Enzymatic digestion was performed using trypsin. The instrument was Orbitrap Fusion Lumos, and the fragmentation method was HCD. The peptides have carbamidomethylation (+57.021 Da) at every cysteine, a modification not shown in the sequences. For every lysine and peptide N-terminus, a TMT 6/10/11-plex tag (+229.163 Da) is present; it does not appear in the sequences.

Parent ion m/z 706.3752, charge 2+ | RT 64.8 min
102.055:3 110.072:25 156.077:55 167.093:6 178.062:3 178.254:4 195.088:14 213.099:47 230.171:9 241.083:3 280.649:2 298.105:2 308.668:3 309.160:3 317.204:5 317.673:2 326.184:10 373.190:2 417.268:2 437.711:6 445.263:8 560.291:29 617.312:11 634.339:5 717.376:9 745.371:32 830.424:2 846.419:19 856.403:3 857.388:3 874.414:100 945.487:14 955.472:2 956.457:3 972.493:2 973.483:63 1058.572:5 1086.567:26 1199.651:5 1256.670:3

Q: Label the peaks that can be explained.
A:
| m/z | ion |
|---|---|
| 156.077 | y1 |
| 213.099 | y2 |
| 326.184 | y3 |
| 317.204 | b1 |
| 445.263 | b2 |
| 560.291 | b3 |
| 617.312 | b4 |
| 745.371 | b5 |
| 874.414 | b6 |
| 973.483 | b7 |
| 1086.567 | b8 |
| 1199.651 | b9 |
| 1256.670 | b10 |
| 195.088 | y2-H2O |
| 856.403 | b6-H2O |
| 857.388 | b6-NH3 |
| 955.472 | b7-H2O |
| 956.457 | b7-NH3 |
| 417.268 | a2 |
| 717.376 | a5 |
| 846.419 | a6 |
| 945.487 | a7 |
| 1058.572 | a8 |
| 102.055 | Imm-E |
| 110.072 | Imm-H |
| 230.171 | whole tag |

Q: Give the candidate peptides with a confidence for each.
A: SQDGQEVIIGH 99%

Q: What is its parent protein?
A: GCN5-related N-acetyltransferase (Dhaf_1377, B8G2B5), residues 60 to 70.

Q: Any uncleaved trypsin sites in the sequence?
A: Count: 0.

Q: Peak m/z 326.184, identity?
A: The ion observed at m/z 326.184 is y3. It represents the last 3 residues (IGH), charge 1+.